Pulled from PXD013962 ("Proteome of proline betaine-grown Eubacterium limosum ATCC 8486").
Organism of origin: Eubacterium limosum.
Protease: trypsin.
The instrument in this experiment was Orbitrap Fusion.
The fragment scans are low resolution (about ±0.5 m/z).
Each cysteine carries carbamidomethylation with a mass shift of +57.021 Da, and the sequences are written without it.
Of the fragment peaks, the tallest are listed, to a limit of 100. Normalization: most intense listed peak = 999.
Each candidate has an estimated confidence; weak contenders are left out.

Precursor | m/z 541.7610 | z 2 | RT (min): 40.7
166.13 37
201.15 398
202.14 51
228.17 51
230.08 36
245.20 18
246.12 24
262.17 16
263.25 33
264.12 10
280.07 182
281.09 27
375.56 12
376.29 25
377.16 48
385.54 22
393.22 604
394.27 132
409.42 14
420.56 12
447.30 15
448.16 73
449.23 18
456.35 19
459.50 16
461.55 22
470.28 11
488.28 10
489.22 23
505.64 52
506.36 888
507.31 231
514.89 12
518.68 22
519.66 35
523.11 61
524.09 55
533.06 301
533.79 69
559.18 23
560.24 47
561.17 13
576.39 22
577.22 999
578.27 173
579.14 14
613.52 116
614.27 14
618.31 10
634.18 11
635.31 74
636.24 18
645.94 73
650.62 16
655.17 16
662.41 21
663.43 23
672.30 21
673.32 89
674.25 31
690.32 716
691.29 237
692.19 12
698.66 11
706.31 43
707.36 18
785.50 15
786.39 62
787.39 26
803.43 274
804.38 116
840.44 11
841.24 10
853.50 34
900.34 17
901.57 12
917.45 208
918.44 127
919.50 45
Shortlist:
* DNFAEILNF [very high, 99%]
Mods: none
Explained intensity: 79%
Backbone bonds with an ion: 7 of 8
Neutral mass: 1081.507 Da
Fragment ions:
y1 166.13
y2 280.07
y3 393.22
y4 506.36
y5 635.31
y6 706.31
y7 853.50
b2 230.08
b3 377.16
b4 448.16
b5 577.22
b6 690.32
b7 803.43
b8 917.45
y3-NH3 376.29
y4-NH3 489.22
b5-H2O 559.18
b5-NH3 560.24
b6-H2O 672.30
b6-NH3 673.32
b7-NH3 786.39
parent-H2O 2+ 533.06
y3 isotope 394.27
b4 isotope 449.23
y4 isotope 507.31
b5-NH3 isotope 561.17
b5 isotope 578.27
y5 isotope 636.24
b6-NH3 isotope 674.25
b6 isotope 691.29
y6 isotope 707.36
b7-NH3 isotope 787.39
b7 isotope 804.38
b8 isotope 918.44